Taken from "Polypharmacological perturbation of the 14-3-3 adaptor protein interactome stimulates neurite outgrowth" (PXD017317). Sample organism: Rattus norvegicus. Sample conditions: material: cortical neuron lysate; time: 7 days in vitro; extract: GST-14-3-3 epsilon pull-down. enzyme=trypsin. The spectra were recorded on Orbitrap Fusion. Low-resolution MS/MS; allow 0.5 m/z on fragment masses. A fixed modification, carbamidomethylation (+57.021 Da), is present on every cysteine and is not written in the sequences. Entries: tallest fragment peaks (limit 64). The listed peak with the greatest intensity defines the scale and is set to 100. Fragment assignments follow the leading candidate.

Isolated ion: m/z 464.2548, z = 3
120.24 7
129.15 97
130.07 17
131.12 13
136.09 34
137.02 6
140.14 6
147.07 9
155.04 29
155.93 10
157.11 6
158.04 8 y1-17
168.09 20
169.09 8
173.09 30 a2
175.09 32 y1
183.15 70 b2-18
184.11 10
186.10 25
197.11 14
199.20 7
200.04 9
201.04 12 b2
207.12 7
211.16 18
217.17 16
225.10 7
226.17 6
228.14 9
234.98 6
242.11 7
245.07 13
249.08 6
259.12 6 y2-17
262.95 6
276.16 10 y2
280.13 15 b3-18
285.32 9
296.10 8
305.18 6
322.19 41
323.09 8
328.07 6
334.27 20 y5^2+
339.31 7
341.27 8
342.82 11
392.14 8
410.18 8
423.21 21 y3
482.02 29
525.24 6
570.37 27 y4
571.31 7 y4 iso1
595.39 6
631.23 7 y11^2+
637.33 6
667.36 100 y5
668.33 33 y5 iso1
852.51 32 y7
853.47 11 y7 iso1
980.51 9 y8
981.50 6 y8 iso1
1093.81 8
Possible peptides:
1. EAPLQGKPFFTR: 99%
Modifications: none | Elemental formula: C65H99N17O17 | Calculated mass: 1389.7405 Da | Matched intensity: 43% | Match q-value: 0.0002 | Protein: Membrane-associated guanylate kinase, WW and PDZ domain-containing protein 1 (Magi1, Q4L1J4) | Order not fixed by the main ion series: P3-L4, G6-K7